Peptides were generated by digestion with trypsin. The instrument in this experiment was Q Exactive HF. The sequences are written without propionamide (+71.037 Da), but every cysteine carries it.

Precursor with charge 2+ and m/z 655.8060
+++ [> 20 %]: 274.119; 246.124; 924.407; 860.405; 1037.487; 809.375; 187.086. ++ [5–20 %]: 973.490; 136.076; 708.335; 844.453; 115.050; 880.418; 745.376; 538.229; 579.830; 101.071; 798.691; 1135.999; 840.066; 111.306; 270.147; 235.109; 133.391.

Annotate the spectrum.
| m/z | ion |
|---|---|
| 538.23 | y(4) |
| 708.34 | y(6) |
| 809.38 | y(7) |
| 924.41 | y(8) |
| 1037.49 | y(9) |
| 274.12 | b(2) |
| 860.41 | b(8) |
| 973.49 | y(9)-64 |
| 246.12 | a(2) |

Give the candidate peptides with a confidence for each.
* SWIDTGLSEM(ox)R (confident)

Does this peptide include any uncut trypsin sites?
Count: 0.